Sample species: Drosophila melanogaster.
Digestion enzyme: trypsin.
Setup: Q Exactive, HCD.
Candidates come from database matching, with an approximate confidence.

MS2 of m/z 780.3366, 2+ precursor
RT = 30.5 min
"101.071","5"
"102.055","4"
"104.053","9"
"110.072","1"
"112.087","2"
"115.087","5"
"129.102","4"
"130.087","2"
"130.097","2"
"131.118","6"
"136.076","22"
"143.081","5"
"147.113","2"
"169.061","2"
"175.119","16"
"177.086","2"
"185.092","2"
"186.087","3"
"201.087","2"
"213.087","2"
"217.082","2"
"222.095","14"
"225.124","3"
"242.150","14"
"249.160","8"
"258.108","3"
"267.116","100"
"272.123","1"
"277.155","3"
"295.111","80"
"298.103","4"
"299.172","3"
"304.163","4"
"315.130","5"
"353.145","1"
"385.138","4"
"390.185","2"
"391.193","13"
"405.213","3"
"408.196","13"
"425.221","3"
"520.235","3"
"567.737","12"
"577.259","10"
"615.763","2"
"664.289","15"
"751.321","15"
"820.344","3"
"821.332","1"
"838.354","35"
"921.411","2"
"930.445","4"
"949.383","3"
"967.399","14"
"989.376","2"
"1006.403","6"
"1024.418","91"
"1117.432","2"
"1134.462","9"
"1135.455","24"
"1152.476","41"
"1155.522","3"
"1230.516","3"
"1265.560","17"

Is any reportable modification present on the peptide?
Nope.

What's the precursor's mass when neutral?
Neutral mass = 2 × (m/z − 1.00728) = 1558.659 Da.

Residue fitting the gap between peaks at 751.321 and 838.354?
The gap comes to 87.033. The residue that fits is serine (S), residue mass 87.032.

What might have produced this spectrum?
MYIQGESSSGESER (confidence 99%)

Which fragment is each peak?
101.071: imm. Q, 102.055: imm. E, 104.053: imm. M, 112.087: imm. R-NH3, 136.076: imm. Y, 175.119: y_1, 186.087: QG internal, 217.082: ES internal, 242.150: IQ internal, 249.160: YI-CO internal, 267.116: a_2, 277.155: YI internal, 295.111: b_2, 299.172: IQG internal, 304.163: y_2, 315.130: QGE internal, 390.185: b_3-H2O, 391.193: y_3, 405.213: YIQ internal, 408.196: b_3, 520.235: y_4, 567.737: y_11-H2O++, 577.259: y_5, 664.289: y_6, 751.321: y_7, 820.344: y_8-H2O, 821.332: y_8-NH3, 838.354: y_8, 949.383: y_9-H2O, 967.399: y_9, 1006.403: y_10-H2O, 1024.418: y_10, 1134.462: y_11-H2O, 1135.455: y_11-NH3, 1152.476: y_11, 1265.560: y_12

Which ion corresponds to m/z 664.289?
m/z: 664.289 | Ion: y_6 | Description: the last 6 residues (SGESER), charge 1+

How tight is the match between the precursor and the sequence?
Theory gives m/z 780.3358; the error is then +1.1 ppm.